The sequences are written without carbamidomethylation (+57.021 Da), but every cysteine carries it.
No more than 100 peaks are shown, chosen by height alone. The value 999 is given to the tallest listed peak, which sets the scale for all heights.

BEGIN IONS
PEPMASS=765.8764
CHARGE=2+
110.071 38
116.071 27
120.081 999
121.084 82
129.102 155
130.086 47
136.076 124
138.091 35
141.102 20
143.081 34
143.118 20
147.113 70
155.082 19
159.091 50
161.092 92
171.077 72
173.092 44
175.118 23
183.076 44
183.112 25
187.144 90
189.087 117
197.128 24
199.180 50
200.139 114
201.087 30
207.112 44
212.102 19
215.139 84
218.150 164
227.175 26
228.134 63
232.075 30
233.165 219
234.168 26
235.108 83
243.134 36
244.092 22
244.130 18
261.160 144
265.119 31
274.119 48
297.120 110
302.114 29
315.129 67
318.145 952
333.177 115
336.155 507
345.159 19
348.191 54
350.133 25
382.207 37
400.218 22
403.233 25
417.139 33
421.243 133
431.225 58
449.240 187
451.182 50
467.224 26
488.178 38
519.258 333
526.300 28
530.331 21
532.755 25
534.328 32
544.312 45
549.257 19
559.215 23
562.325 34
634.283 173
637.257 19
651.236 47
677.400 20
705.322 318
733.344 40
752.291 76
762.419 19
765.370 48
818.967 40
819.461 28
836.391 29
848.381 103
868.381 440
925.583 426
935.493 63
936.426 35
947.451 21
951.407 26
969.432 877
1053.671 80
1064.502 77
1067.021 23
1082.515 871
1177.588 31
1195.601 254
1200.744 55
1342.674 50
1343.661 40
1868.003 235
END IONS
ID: TSFILTYADWDAK (confident)
Modified residues: none; Formula: C72H103N15O22; Theoretical neutral mass: 1529.7402 Da; Explained intensity: 78%; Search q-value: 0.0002; Precursor neutral mass: 1529.738 Da; Stretches of unproven order: T1-S2
Annotation:
147.11  y1 +K
218.15  y2 +A
333.18  y3 +D
519.26  y4 +W
634.28  y5 +D
705.32  y6 +A
868.38  y7 +Y
969.43  y8 +T
1082.52  y9 +L
1195.60  y10 +I
1342.67  y11 +F
189.09  b2 +TS
336.16  b3 +F
449.24  b4 +I
562.33  b5 +L
129.10  y1-H2O
130.09  y1-NH3
200.14  y2-H2O
1064.50  y9-H2O
532.76  y9-H2O^2+
1177.59  y10-H2O
171.08  b2-H2O
318.15  b3-H2O
431.23  b4-H2O
544.31  b5-H2O
161.09  a2
421.24  a4
534.33  a5
187.14  internal LT-CO
197.13  internal LT-H2O
199.18  internal IL-CO
207.11  internal SF-CO
215.14  internal LT
227.18  internal IL
233.17  internal FI-CO
235.11  internal SF
261.16  internal FI
265.12  internal TY
274.12  internal DW-CO
302.11  internal DW
348.19  internal SFI
350.13  internal YAD
417.14  internal DWD
451.18  internal TYAD
488.18  internal ADWD
120.08  F immonium
136.08  Y immonium
159.09  W immonium
121.08  F immonium isotope
234.17  internal FI-CO isotope

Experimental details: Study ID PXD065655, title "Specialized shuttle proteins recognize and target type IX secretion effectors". The sample derives from Flavobacterium johnsoniae. Digest: trypsin. The instrument used was Q Exactive Plus. Fragment m/z values are singly charged equivalents where a charge could be assigned, and as recorded otherwise.